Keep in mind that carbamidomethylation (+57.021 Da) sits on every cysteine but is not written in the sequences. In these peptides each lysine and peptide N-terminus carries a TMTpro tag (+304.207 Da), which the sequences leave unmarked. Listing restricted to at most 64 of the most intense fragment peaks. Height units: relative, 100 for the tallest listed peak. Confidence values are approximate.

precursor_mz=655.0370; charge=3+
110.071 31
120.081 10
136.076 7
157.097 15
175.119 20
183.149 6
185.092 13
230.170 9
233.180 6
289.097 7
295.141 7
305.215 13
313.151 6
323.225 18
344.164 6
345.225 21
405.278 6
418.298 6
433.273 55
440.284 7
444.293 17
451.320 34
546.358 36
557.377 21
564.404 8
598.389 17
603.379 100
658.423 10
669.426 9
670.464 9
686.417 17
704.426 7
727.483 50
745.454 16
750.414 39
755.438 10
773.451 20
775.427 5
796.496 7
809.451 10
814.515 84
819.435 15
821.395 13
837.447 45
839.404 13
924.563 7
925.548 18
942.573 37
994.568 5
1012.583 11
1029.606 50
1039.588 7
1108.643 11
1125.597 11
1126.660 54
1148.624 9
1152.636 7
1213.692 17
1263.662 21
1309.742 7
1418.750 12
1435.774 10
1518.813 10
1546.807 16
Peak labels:
y1: 175.119
y3: 345.225
y4: 444.293
y5: 557.377
y6: 670.464
y7: 727.483
y8: 814.515
y9: 942.573
y10: 1029.606
y11: 1126.660
y12: 1213.692
b1: 433.273
b2: 546.358
b3: 603.379
b4: 750.414
b5: 837.447
y9-H2O: 924.563
y9-NH3: 925.548
y10-NH3: 1012.583
y11-H2O: 1108.643
b4-CH4SO: 686.417
b5-CH4SO: 773.451
b5-H2O: 819.435
a1: 405.278
a5: 809.451
internal VG: 157.097
internal SP: 185.092
internal PSQ-H2O: 295.141
internal PSQ: 313.151
intact tag: 305.215
Best match: QLGM[Oxidation]SPSQSGLLVGIR (prob. 99%)
Modifications: oxidation on M4; Elemental formula: C78[13C]7H148N22[15N]2O26S; Theoretical neutral mass: 1962.0893 Da; Mass error: -0.1 ppm; Matched intensity: 69%; Backbone bonds with an ion: 14 of 15; Protein match: Major facilitator superfamily domain-containing protein 6 (Mfsd6, A6INV8); Protein positions: 96-111; Species: Rattus norvegicus; Neutral mass: 1962.089 Da; Stretches of unproven order: G14-I15

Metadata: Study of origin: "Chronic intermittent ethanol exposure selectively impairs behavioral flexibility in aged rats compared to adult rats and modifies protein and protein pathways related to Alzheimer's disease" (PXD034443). Sample: Rattus norvegicus. The sample was digested using trypsin. Instrument: Q Exactive HF.